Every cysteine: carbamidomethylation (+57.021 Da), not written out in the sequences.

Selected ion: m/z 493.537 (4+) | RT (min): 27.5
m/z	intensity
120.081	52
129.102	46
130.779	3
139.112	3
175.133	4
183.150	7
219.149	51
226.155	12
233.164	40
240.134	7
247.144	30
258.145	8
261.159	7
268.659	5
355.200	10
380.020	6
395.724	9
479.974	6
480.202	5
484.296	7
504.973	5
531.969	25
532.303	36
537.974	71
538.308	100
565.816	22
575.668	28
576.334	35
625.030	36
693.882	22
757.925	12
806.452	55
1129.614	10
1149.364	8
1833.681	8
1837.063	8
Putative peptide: VFIPKEKPIETRKEEK
Conf.: 0.90
PTMs: none
Formula: C90H151N23O26
Monoisotopic mass: 1970.1201 Da
Cleavages seen: 6 of 15
Source protein: Tropomodulin-2 (TMOD2, Q9NZR1)
Precursor neutral mass: 1970.119 Da
Labelled peaks:
120.081	52	Imm-F
129.102	46	y1-18
130.779	3	n/a
139.112	3	n/a
175.133	4	n/a
183.150	7	n/a
219.149	51	a2
226.155	12	int. PK
233.164	40	int. FI-28
240.134	7	n/a
247.144	30	b2
258.145	8	y2-18
261.159	7	int. FI
268.659	5	n/a
355.200	10	int. PKE
380.020	6	n/a
395.724	9	y6^2+
479.974	6	n/a
480.202	5	n/a
484.296	7	n/a
504.973	5	n/a
531.969	25	n/a
532.303	36	n/a
537.974	71	y13^3+
538.308	100	y13^3+ isotope
565.816	22	n/a
575.668	28	y14^3+
576.334	35	n/a
625.030	36	n/a
693.882	22	y11^2+
757.925	12	y12^2+
806.452	55	y13^2+
1129.614	10	y9
1149.364	8	n/a
1833.681	8	n/a
1837.063	8	n/a

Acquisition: Sample from Homo sapiens. Digested with trypsin. Note that fragmentation was by HCD.